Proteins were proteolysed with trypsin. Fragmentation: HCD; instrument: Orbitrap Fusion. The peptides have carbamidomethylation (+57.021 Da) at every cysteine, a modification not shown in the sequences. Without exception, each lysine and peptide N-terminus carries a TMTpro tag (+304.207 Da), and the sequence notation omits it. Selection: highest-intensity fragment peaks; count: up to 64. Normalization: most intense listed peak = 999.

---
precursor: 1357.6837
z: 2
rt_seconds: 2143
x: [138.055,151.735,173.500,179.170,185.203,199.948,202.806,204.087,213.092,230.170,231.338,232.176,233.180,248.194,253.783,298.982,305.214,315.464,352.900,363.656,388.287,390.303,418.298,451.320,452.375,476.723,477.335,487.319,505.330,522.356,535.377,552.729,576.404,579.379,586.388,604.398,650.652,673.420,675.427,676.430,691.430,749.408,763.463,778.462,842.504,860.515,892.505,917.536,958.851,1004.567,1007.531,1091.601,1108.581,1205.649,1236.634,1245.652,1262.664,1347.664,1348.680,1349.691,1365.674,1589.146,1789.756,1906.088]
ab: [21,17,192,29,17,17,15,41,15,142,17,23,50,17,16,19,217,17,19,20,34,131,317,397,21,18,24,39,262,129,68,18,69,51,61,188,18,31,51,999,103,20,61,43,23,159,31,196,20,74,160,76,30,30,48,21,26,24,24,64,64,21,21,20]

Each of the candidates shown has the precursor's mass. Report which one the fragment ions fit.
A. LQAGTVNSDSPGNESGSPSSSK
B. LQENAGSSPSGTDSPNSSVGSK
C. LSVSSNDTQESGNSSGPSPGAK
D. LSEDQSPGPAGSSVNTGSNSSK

The peptide is LSVSSNDTQESGNSSGPSPGAK (C). Matching b and y ions: 2 for A, 2 for B, 22 for C and 4 for D.

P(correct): 99%
Fragment assignments:
| m/z | ion |
|---|---|
| 676.43 | y4 |
| 451.32 | y1 |
| 418.30 | b1 |
| 505.33 | b2 |
| 305.21 | tag ion |
| 917.54 | y7 |
| 604.40 | b3 |
| 1007.53 | b7 |
| 860.52 | y6 |
| 390.30 | a1 |
| 522.36 | y2 |
| 691.43 | b4 |
| 1091.60 | y9 |
| 1004.57 | y8 |
| 576.40 | a3 |
| 1365.67 | b10 |
| 1349.69 | y12 |
| 763.46 | y5 |
| 586.39 | b3-18 |
| 579.38 | y3 |
| 1236.63 | b9 |
| 778.46 | b5 |
| 487.32 | b2-18 |
| 892.51 | b6 |
| 673.42 | b4-18 |
| 1205.65 | y10 |
| 1108.58 | b8 |
| 1262.66 | y11 |
| 1348.68 | parent-18(2+) |
| 1347.66 | b10-18 |
| 477.34 | a2 |
| 842.50 | y6-18 |